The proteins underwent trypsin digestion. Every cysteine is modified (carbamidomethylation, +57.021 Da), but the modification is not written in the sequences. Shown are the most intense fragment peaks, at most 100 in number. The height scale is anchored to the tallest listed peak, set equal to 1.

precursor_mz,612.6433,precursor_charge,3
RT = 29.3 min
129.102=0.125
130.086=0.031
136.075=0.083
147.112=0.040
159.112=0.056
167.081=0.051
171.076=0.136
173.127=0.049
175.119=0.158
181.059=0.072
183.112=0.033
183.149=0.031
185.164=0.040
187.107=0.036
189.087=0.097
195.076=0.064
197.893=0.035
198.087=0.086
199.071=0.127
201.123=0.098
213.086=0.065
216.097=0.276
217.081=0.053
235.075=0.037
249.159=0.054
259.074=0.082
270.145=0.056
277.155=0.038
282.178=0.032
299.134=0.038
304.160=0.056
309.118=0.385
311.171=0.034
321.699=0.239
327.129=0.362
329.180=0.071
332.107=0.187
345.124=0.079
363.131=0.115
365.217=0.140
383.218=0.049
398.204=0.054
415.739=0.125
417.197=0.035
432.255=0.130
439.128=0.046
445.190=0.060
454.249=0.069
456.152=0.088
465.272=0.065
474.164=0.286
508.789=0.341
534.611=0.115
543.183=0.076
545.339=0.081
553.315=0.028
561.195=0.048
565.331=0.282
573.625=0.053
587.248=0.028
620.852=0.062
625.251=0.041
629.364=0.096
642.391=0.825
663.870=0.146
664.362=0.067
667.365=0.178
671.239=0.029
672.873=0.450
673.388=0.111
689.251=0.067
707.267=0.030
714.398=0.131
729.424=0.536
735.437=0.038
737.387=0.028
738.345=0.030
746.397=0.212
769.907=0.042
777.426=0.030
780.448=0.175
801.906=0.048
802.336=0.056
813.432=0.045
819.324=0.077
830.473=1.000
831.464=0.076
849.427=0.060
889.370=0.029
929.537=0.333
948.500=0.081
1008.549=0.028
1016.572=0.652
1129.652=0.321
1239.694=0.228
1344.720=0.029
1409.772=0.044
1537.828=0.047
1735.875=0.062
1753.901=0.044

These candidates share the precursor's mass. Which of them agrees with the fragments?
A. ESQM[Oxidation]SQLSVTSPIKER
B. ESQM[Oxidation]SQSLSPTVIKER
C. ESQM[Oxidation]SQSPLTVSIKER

A
The b and y ions that match come to 21 for A, 13 for B and 11 for C.

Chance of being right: 99%
Fragment matches: 159.112: int(SV-CO); 173.127: int(LS-CO); 175.119: y1; 183.112: int(LS-H2O); 187.107: int(SV); 189.087: a2; 198.087: int(SQ-H2O); 199.071: b2-H2O; 201.123: int(LS); 216.097: int(SQ); 217.081: b2; 235.075: int(M[Oxidation]S); 304.160: y2; 311.171: int(SQL-H2O); 321.699: y5^2; 327.129: b3-H2O; 329.180: int(SQL); 345.124: int(SQM[Oxidation]-H2O); 363.131: int(SQM[Oxidation]); 365.217: y6^2; 415.739: y7^2; 432.255: y3; 465.272: y8^2; 474.164: b4-H2O; 508.789: y9^2; 545.339: y4; 561.195: b5-H2O; 565.331: y10^2; 620.852: y11-NH3^2; 629.364: y11^2; 642.391: y5; 663.870: y12-H2O^2; 664.362: y12-NH3^2; 672.873: y12^2; 689.251: b6-H2O; 707.267: b6; 714.398: y13-CH4SO^2; 729.424: y6; 737.387: y13-H2O^2; 746.397: y13^2; 801.906: y14-NH3^2; 802.336: b7-H2O; 830.473: y7; 889.370: b8-H2O; 929.537: y8; 1016.572: y9; 1129.652: y10; 1239.694: y11-H2O